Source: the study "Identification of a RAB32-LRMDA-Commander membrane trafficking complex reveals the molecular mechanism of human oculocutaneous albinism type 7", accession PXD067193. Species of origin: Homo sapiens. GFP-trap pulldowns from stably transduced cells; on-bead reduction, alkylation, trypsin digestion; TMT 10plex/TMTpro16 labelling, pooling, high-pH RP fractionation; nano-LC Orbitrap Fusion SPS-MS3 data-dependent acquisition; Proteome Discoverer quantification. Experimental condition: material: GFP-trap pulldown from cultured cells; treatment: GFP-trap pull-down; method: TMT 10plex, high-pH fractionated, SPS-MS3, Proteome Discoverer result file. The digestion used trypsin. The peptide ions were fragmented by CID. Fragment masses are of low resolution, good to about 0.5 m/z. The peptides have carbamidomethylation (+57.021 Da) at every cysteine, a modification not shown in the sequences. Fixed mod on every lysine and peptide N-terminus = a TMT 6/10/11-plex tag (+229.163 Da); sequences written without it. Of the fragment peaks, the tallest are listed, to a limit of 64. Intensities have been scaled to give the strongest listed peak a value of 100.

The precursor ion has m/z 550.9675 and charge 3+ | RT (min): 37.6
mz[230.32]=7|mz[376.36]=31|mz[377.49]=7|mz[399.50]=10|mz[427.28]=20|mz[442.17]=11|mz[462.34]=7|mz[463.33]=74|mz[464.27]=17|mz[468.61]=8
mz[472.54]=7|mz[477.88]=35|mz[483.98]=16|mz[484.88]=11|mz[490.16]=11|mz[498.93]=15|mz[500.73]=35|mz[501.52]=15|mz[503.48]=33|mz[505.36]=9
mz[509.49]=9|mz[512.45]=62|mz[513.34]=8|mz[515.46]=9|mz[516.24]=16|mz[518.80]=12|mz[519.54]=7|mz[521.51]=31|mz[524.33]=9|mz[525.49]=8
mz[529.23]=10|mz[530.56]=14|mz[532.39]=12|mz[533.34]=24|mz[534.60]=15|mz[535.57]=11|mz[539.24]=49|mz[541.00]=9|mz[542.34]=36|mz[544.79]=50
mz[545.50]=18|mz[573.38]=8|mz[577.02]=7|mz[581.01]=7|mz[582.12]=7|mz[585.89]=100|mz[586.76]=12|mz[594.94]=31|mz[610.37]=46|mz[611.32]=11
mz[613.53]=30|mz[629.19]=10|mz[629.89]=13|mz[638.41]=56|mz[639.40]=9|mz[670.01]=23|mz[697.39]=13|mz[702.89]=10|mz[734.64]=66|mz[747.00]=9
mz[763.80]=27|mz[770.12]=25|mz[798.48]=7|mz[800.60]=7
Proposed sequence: HANSVDTSFSK
Probability correct: 0.95
Could also be: none close
Modified residues: only the fixed ones
Intensity explained: 34%
Bond coverage: 5 of 10
Neutral mass: 1649.881 Da
Stretches of unproven order: H1-D6
Marked peaks:
* 463.33 = y2
* 512.45 = b8-H2O 2+
* 638.41 = b10 2+
* 610.37 = y3
* 477.88 = b7 2+
* 376.36 = y1
* 521.51 = b8 2+
* 594.94 = b9 2+
* 427.28 = b6 2+
* 464.27 = y2 isotope
* 697.39 = y4
* 611.32 = y3 isotope
* 524.33 = a3
* 798.48 = y5
* 377.49 = y1 isotope